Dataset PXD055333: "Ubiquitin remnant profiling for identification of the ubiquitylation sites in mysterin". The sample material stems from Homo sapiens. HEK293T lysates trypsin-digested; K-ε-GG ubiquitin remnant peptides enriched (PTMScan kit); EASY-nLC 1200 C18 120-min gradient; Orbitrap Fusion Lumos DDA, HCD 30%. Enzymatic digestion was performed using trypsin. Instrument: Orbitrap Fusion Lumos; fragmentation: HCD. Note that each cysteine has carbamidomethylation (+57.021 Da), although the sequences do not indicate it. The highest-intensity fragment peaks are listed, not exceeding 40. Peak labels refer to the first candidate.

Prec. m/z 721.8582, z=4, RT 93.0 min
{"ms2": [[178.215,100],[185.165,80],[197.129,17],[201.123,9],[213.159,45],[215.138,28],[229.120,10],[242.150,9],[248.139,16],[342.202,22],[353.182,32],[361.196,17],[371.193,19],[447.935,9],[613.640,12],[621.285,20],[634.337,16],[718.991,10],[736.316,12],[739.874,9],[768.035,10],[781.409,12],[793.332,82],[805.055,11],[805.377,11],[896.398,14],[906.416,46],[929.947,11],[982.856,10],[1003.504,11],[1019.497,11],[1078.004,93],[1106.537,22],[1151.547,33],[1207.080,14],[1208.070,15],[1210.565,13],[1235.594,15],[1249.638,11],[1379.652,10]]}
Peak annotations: y2 361.196; y4 621.285; y5 736.316; y6 793.332; y7 906.416; y8 1019.497; y9 1106.537; y10 1235.594; y17²⁺ 1078.004; y18²⁺ 1151.547; y18³⁺ 768.035; b2 213.159; b3 342.202; a2 185.165; int SL 201.123; int VE 229.120; int IQ 242.150; int EIQ-H2O 353.182; int EIQ 371.193
Candidate sequences:
1) LVEIQFPAEHGWK[+114.0429]ESLLGDMEWR - confident
Chemical formula: C131H194N34O38S
Calculated monoisotopic mass: 2883.4014 Da
Error: +0.8 ppm
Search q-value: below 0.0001
Protein match: E3 ubiquitin-protein ligase RNF213 (RNF213, Q63HN8)
Position in protein: 942-964
Precursor neutral mass: 2883.404 Da